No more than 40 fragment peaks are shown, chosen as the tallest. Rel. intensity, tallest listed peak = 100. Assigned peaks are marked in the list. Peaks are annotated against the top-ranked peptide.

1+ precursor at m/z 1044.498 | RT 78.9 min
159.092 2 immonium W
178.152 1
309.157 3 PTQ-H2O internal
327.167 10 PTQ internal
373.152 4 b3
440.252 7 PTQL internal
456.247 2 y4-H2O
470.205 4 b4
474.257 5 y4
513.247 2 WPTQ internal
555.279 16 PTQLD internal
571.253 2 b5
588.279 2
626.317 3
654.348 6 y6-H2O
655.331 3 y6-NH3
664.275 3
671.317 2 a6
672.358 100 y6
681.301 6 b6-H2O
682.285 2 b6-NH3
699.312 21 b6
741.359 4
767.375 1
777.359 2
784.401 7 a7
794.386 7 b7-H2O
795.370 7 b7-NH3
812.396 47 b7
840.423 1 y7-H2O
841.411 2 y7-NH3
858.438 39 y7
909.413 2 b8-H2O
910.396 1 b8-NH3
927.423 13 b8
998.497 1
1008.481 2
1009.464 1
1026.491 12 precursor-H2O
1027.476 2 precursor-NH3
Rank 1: GEWPTQLDV
Confidence: 99%
PTMs: none
Formula: C47H69N11O16
Explained intensity: 95%
Bonds covered: 7 of 8
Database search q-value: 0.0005
Source protein: Amidophosphoribosyltransferase (PPAT, Q06203)
Position in protein: 21-29
Stretches of unproven order: G1-E2

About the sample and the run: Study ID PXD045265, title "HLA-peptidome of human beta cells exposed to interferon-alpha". The material is from Homo sapiens. Immunopeptidomics of the human ECN90 beta-cell line, resting or exposed to interferon-alpha, to see how the cytokine changes the HLA class I peptide repertoire. Only interferon-alpha-treated runs are present in this subset, with biological replicates split into odd and even HPLC fractions. Recorded for this sample: strain: ECN90 beta-cell line; material: pancreatic beta cells; treatment: interferon-alpha; fraction: odd HPLC fractions pool. Measurement was carried out with no protease digestion. Which instrument? Q Exactive HF.